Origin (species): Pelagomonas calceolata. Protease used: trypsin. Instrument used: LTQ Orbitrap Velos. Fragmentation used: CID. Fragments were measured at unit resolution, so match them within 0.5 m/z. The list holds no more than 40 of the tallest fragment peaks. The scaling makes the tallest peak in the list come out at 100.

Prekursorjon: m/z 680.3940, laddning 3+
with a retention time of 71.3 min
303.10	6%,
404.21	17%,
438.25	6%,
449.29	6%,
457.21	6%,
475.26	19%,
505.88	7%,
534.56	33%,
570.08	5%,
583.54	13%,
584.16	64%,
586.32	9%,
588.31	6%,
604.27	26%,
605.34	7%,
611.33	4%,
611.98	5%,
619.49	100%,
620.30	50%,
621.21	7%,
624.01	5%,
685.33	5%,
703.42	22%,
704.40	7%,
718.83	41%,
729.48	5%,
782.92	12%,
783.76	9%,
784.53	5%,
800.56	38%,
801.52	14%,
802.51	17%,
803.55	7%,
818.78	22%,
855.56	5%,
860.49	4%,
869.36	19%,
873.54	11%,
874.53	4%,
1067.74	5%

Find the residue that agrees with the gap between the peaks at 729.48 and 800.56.
Observed 71.08, residue mass 71.04, matched to alanine (A).

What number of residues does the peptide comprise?
Residue count: 18.

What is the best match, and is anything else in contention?
(tmt)-AISDIAPLGVAVVEATQR (confident, 99%)

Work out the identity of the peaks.
y3 (404.21); y4-H2O (457.21); y4 (475.26); b9^2 (534.56); b10^2 (584.16); y5-H2O (586.32); y5 (604.27); y5 isotope (605.34); b11^2 (619.49); y6-H2O (685.33); y6 (703.42); y6 isotope (704.40); b13^2 (718.83); b5 (729.48); b14^2 (782.92); b6 (800.56); b6 isotope (801.52); y7 (802.51); y7 isotope (803.55); b15^2 (818.78); y8-H2O (855.56); b16^2 (869.36); y8 (873.54); y8 isotope (874.53); b9 (1067.74)

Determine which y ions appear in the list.
y3, y4, y5, y6, y7 and y8.

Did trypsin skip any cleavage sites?
Count: 0.

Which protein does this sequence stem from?
Sec1 family domain-containing protein 2 (PCAL00307_LOCUS660, A0A7S3ZJS5), residues 329 to 346.